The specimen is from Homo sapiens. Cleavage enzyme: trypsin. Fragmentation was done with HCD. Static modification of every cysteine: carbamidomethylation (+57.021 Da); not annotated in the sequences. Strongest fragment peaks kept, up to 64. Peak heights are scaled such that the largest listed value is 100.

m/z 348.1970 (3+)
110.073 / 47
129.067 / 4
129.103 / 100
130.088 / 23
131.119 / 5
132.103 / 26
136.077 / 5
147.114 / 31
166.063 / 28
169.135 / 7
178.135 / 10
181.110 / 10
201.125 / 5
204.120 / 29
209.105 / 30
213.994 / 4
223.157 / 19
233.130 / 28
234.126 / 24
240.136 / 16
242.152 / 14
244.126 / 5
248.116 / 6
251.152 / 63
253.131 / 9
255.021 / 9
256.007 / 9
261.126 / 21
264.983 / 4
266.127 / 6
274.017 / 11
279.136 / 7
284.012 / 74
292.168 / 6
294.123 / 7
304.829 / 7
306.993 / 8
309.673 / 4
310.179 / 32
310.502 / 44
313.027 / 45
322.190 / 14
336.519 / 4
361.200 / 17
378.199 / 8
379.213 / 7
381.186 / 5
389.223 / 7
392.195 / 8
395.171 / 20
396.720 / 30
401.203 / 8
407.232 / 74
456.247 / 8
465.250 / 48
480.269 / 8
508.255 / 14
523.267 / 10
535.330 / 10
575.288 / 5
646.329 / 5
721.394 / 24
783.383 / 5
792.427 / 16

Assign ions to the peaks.
147.114 y1
310.179 y2
407.232 y3
204.120 y3++
535.330 y4
721.394 y6
361.200 y6++
792.427 y7
396.720 y7++
465.250 y8++
310.502 y8+++
251.152 b2
322.190 b3
379.213 b4
508.255 b5
129.103 y1-H2O
130.088 y1-NH3
292.168 y2-H2O
389.223 y3-H2O
456.247 y8-H2O++
309.673 b6-H2O++
223.157 a2
129.067 internal-AG
181.110 internal-HA-CO
209.105 internal-HA
233.130 internal-PY-CO
261.126 internal-PY
266.127 internal-HAG
395.171 internal-HAGE
110.073 H immonium
136.077 Y immonium

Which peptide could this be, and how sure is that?
LHAGEKPYK [90%] or IHAGEKPYK [10%]
Mass alone cannot separate the I and L versions.